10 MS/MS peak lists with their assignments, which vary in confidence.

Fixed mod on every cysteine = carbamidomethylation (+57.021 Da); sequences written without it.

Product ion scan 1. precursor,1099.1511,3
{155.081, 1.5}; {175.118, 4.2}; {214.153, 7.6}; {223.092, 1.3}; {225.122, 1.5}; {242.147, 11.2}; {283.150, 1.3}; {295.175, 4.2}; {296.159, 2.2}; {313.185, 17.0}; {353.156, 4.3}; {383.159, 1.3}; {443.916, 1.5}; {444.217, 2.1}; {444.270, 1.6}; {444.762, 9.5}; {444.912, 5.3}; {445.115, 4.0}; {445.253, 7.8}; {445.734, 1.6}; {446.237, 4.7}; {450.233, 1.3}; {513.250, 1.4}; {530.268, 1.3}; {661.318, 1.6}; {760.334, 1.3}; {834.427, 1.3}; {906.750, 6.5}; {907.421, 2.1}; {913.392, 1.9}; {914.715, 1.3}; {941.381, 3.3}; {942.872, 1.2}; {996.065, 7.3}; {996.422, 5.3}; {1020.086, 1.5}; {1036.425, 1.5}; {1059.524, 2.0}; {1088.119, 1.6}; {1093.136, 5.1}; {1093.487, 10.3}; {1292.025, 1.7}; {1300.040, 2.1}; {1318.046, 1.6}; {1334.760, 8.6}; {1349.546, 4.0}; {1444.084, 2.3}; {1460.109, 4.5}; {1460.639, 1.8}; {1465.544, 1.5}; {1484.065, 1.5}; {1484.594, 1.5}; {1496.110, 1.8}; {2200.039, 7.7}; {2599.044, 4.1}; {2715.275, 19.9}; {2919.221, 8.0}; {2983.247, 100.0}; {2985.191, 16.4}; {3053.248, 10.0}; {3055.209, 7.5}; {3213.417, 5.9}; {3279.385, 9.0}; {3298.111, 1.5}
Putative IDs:
* QLAPGMVQQM(ox)QSVCSDCNGEGEVINEKDR (75%)
* QLAPGM(ox)VQQMQSVCSDCNGEGEVINEKDR (15%)
Too few site-determining ions to place the modification firmly.
Measured neutral mass: 3294.431 Da
Labelled peaks for the leading candidate: {"internal PG": 155.081, "y1": 175.118, "a2": 214.153, "b2-NH3": 225.122, "b2": 242.147, "b3-H2O": 295.175, "b3-NH3": 296.159, "b3": 313.185, "b5-NH3": 450.233, "y9^2+": 530.268, "y5": 661.318, "y13^2+": 760.334, "y16^2+": 941.381, "y9": 1059.524, "prec-H2O^3+": 1093.136, "prec-NH3^3+": 1093.487, "y22^2+": 1300.040, "y23^2+": 1349.546, "y22": 2599.044, "y26-CH4SO": 2919.221, "y26": 2983.247}

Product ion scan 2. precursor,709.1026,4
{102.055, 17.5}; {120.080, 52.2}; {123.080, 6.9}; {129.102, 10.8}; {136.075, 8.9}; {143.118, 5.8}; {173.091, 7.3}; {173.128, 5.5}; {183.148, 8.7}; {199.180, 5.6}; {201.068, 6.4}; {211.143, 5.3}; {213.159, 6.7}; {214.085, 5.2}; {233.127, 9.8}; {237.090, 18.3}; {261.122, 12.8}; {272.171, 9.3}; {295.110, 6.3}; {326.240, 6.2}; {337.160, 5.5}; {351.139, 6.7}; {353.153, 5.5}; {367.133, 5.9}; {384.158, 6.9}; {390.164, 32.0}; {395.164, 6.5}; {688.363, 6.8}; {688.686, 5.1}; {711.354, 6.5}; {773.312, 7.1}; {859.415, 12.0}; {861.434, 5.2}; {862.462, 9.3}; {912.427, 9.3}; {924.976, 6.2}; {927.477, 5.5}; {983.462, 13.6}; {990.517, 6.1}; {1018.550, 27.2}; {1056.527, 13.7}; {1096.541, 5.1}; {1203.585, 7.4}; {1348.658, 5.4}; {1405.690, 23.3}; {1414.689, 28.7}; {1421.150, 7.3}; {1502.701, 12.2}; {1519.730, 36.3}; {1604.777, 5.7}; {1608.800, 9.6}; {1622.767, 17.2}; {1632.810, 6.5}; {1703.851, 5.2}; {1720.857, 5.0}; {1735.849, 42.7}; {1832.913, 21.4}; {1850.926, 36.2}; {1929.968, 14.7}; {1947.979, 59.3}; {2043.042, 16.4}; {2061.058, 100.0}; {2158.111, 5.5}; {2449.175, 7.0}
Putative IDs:
* EAHFVRTNGKEPELLEPIPYEFM(ox)A (90%)
Share of listed intensity explained: 51%
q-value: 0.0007
Measured neutral mass: 2832.381 Da
Labelled peaks: {"a1": 102.055, "imm F": 120.080, "imm Y": 136.075, "a2": 173.091, "internal PI-CO": 183.148, "internal PI": 211.143, "internal PY-CO": 233.127, "y2": 237.090, "internal PY": 261.122, "internal FM(ox)": 295.110, "y3": 384.158, "internal PYE": 390.164, "y6": 773.312, "b12-H2O": 1348.658, "b14": 1608.800, "b16-H2O": 1832.913, "b16": 1850.926, "b17-H2O": 1929.968, "b17": 1947.979, "b18-H2O": 2043.042, "b18": 2061.058, "b19": 2158.111}

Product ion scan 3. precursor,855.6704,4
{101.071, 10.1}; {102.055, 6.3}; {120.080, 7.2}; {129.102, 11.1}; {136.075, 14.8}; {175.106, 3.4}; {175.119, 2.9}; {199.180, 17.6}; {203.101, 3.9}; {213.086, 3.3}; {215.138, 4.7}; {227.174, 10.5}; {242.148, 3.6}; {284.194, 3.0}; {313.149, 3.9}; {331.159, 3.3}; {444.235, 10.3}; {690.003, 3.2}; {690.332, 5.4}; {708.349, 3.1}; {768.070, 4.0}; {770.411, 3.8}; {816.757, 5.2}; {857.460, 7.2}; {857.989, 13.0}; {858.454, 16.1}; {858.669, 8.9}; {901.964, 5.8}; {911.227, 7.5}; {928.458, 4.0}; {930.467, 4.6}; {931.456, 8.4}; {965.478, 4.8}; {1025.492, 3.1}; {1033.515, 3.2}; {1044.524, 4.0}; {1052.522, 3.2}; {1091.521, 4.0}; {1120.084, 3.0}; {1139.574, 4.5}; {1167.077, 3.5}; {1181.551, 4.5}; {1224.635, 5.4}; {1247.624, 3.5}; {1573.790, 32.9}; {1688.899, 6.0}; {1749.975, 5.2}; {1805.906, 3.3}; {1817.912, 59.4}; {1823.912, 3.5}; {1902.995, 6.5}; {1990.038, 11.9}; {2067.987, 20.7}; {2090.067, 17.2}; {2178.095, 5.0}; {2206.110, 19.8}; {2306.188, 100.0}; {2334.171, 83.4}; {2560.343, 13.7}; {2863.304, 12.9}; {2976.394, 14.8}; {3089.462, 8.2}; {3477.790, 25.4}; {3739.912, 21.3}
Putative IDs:
* TTQLIEM(ox)LHADM(ox)SVPFPEGFVIANDVDNKR (90%)
Share of listed intensity explained: 27%
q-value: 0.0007
Protein: RNA cytosine C(5)-methyltransferase NSUN2 (Nsun2, Q1HFZ0)
Measured neutral mass: 3418.652 Da
Labelled peaks: {"imm Q": 101.071, "imm E": 102.055, "imm F": 120.080, "a2": 175.106, "y1": 175.119, "b2": 203.101, "internal VIA": 284.194, "b3-H2O": 313.149, "b3": 331.159, "b4": 444.235, "b8-H2O": 928.458, "y8": 931.456, "y9": 1044.524, "y14": 1573.790, "y16": 1817.912, "y25": 2863.304, "y26": 2976.394, "y27": 3089.462}

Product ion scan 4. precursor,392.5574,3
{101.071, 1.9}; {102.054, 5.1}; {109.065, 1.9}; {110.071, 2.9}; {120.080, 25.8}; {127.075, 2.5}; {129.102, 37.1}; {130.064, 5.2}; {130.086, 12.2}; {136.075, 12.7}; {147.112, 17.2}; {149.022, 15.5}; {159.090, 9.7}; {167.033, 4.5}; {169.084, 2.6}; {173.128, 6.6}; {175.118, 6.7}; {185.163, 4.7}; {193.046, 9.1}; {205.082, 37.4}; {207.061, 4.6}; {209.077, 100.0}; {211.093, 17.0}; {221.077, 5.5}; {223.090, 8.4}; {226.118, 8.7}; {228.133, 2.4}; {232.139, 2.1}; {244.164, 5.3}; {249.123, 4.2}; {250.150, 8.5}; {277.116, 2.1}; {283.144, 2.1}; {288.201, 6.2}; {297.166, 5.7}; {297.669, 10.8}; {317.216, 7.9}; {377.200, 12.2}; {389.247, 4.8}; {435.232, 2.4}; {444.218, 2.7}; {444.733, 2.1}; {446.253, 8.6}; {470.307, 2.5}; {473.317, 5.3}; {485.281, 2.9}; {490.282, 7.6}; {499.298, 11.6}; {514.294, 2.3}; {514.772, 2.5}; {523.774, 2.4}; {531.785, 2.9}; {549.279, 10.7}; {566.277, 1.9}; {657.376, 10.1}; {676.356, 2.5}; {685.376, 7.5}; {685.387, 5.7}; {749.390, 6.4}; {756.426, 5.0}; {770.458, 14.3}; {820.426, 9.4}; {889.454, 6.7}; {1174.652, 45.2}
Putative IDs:
* LNKASINM(ox)LR (90%)
Share of listed intensity explained: 10%
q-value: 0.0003
Measured neutral mass: 1174.650 Da
Labelled peaks: {"y1": 175.118, "b2": 228.133, "y2": 288.201, "y3": 435.232, "b8^2+": 444.733, "y4-CH4SO": 485.281, "b5": 514.294, "y9^2+": 531.785, "y4": 549.279, "y6": 749.390, "y7-CH4SO": 756.426, "y7": 820.426}

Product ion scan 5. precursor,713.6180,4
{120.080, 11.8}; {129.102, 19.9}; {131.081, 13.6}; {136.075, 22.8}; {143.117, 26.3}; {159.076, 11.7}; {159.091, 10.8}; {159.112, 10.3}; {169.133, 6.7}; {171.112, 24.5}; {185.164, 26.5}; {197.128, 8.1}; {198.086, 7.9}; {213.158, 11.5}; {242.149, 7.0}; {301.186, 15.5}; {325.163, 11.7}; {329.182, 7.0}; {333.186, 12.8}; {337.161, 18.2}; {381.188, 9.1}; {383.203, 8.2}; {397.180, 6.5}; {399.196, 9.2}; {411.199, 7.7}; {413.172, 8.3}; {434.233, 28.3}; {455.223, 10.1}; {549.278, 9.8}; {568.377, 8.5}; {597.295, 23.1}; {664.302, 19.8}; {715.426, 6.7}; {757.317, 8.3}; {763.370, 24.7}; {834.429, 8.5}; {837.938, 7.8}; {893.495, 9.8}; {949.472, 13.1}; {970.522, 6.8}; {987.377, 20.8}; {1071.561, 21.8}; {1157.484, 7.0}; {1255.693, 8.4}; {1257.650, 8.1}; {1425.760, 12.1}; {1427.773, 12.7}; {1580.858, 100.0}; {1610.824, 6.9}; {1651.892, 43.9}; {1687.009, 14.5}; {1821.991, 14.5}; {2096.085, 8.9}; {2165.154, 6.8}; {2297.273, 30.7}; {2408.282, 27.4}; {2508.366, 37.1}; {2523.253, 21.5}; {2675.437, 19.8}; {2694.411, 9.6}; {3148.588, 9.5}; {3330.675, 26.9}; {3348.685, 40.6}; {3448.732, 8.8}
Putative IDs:
* GTGIVSAPVPKKLLMMAGIDDCYTSAR (90%)
Share of listed intensity explained: 19%
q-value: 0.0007
Measured neutral mass: 2850.443 Da
Labelled peaks: {"a2": 131.081, "imm Y": 136.075, "b2": 159.076, "b3-H2O": 198.086, "a4": 301.186, "b4": 329.182, "y3": 333.186, "y4": 434.233, "y5": 597.295, "y8": 987.377, "y10": 1157.484, "y23": 2523.253}

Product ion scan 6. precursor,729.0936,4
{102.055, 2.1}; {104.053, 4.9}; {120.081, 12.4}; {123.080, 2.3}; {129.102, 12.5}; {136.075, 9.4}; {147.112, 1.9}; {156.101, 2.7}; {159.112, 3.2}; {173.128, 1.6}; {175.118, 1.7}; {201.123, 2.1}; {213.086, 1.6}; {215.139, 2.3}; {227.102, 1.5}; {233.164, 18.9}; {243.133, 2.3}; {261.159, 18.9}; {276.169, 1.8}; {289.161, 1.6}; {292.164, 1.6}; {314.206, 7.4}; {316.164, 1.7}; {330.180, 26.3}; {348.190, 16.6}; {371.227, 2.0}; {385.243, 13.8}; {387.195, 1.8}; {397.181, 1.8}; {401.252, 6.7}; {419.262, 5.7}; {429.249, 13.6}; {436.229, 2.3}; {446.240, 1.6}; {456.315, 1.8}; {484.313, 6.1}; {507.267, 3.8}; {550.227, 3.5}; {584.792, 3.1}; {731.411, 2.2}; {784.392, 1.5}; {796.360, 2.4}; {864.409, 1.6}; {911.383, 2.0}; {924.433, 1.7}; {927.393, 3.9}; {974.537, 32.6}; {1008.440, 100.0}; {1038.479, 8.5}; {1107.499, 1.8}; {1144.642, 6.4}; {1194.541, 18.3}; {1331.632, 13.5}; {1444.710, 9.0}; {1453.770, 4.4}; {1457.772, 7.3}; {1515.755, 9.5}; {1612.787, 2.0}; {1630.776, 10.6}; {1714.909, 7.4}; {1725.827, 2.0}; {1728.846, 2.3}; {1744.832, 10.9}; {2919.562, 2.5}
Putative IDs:
* FKLEENYNMNDALYKLGM(ox)TDAFGGR (99%)
Share of listed intensity explained: 27%
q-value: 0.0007
Measured neutral mass: 2912.345 Da
Labelled peaks: {"imm E": 102.055, "imm M": 104.053, "imm F": 120.081, "imm Y": 136.075, "y1": 175.118, "b2": 276.169, "y3": 289.161, "internal ALY": 348.190, "internal KLE": 371.227, "y4": 436.229, "internal KLGM(ox)": 446.240, "y5": 507.267, "y11^2+": 584.792, "y16-NH3^2+": 864.409, "b7": 924.433, "y9": 927.393, "b8": 1038.479, "y12": 1331.632, "y13": 1444.710, "y14": 1515.755, "y15-H2O": 1612.787, "y15": 1630.776, "y16": 1744.832}

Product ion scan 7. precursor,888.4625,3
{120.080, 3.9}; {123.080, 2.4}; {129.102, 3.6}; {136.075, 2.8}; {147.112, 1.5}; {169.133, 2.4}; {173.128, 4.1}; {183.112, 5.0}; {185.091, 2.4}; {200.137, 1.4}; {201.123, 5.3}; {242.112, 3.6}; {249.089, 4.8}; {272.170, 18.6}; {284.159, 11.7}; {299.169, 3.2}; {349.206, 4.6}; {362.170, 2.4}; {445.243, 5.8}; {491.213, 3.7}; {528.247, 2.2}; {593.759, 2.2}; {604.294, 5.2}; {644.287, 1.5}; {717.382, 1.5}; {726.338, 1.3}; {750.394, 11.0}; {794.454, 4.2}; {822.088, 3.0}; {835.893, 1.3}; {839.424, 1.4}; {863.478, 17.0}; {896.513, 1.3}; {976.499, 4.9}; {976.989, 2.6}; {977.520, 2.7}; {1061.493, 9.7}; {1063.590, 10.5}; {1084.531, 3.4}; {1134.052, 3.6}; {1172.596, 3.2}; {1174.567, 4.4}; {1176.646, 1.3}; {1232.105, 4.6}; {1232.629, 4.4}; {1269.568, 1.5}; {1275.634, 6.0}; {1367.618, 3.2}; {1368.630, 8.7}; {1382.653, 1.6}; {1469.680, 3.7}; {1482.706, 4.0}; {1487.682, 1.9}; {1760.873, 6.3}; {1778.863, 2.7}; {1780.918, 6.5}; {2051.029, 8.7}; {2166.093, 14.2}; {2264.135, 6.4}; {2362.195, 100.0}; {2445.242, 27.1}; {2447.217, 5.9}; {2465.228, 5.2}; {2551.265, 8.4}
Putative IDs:
* ISTPVDVNNREMMLSIINSSITTK (99%)
Share of listed intensity explained: 61%
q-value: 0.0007
Protein: T-complex protein 1 subunit gamma (Cct3, P80318)
Measured neutral mass: 2662.366 Da
Labelled peaks: {"y1-H2O": 129.102, "y1": 147.112, "a2": 173.128, "b2-H2O": 183.112, "b2": 201.123, "b3-H2O": 284.159, "y3": 349.206, "internal MLSI": 445.243, "b11-H2O^2+": 604.294, "y7": 750.394, "b15-NH3^2+": 835.893, "y8": 863.478, "y17^2+": 976.499, "y10": 1063.590, "y21-H2O^2+": 1172.596, "y23^2+": 1275.634, "b13-H2O": 1469.680, "b13": 1487.682, "y18": 2051.029, "y19": 2166.093, "y21": 2362.195, "y22-H2O": 2445.242}

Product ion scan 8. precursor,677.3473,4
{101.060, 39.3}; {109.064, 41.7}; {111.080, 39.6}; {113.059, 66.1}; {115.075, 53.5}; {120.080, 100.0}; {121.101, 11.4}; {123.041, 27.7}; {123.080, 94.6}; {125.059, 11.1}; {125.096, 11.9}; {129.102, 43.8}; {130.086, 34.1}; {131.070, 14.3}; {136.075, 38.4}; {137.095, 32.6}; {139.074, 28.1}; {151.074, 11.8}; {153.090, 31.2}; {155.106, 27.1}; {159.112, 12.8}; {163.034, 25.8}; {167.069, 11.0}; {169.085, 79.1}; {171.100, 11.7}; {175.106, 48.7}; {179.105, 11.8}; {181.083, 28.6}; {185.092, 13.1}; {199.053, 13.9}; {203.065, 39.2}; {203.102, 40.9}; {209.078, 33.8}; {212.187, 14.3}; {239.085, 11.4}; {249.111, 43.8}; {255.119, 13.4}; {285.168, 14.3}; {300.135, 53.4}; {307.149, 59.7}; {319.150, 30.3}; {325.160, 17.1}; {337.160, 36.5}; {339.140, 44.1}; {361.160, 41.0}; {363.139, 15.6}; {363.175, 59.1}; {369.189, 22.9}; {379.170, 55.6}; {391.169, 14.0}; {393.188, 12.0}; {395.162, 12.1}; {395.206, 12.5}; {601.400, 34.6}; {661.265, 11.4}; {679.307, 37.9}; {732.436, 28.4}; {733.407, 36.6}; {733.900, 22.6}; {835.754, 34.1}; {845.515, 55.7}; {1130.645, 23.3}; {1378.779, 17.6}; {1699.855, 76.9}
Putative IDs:
* TTEQDLKDYFSTFGEVLMVQVKK (90%)
Share of listed intensity explained: 25%
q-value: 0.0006
Protein: TAR DNA-binding protein 43 (Tardbp, Q921F2)
Measured neutral mass: 2705.360 Da
Labelled peaks: {"imm F": 120.080, "y1-H2O": 129.102, "y1-NH3": 130.086, "imm Y": 136.075, "a2": 175.106, "b2-H2O": 185.092, "b2": 203.102, "y5": 601.400, "y6": 732.436, "y13^2+": 733.407, "y7": 845.515, "y10": 1130.645, "y12": 1378.779}

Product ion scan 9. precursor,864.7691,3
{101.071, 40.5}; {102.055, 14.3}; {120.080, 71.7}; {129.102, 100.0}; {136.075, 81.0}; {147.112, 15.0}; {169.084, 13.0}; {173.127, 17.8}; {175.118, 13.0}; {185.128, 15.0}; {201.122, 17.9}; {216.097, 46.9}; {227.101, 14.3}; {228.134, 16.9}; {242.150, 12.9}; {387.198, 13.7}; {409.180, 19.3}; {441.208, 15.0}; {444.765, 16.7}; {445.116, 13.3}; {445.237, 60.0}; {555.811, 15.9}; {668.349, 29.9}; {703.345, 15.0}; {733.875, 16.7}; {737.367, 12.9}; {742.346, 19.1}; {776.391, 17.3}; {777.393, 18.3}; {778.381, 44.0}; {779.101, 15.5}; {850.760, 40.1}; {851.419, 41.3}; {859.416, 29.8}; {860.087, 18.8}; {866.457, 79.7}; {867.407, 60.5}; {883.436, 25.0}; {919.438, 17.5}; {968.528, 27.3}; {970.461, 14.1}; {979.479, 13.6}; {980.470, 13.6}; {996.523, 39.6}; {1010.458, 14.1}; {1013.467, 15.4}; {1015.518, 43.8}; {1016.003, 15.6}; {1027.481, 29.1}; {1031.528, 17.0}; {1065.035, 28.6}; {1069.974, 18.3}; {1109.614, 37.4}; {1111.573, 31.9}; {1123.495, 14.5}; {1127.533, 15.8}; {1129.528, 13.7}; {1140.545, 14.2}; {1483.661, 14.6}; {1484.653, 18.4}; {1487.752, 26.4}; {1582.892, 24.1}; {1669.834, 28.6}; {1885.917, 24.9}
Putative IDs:
* THLRDM(ox)IILPEMVGSM(ox)VGVYNGK (90%)
Share of listed intensity explained: 27%
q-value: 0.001
Measured neutral mass: 2591.285 Da
Labelled peaks: {"imm E": 102.055, "y1-H2O": 129.102, "imm Y": 136.075, "y1": 147.112, "b11^2+": 668.349, "b12^2+": 733.875, "y14^2+": 742.346, "b7": 883.436, "a8": 968.528, "y9": 970.461, "b8": 996.523, "y10-NH3": 1010.458, "y10": 1027.481, "b9": 1109.614}

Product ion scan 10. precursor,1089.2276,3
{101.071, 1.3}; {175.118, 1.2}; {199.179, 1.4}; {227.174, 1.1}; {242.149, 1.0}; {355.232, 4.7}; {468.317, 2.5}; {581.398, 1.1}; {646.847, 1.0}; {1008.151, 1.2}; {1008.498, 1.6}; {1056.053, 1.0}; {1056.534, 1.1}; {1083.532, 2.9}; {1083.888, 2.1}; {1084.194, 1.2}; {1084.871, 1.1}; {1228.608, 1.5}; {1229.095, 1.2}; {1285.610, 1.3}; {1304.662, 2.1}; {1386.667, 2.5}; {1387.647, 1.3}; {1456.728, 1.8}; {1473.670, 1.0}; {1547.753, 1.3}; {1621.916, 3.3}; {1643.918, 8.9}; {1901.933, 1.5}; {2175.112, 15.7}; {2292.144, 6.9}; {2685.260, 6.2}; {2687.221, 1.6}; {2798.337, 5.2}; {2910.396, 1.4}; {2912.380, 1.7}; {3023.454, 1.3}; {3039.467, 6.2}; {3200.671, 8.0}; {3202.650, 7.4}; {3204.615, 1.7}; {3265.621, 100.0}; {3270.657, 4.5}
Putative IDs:
* IIQLLDDYPKCFIVGADNVGSKQM(ox)QQIR (90%)
Share of listed intensity explained: 26%
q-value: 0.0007
Measured neutral mass: 3264.661 Da
Labelled peaks: {"imm Q": 101.071, "y1": 175.118, "a2": 199.179, "b2": 227.174, "b3": 355.232, "b4": 468.317, "b5": 581.398, "y22^2+": 1285.610, "y11": 1304.662, "y14": 1547.753, "b19": 2175.112, "y20": 2292.144, "y23": 2685.260, "y24": 2798.337, "y26": 3039.467}

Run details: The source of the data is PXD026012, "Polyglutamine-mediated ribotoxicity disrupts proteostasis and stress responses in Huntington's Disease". The study covers Homo sapiens and Mus musculus. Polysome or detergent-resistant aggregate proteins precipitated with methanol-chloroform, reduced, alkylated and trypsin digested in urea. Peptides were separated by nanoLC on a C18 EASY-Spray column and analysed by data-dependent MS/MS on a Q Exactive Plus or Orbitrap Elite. Protein cleavage by trypsin. The software merged each recognised isotope cluster into one peak at charge 1.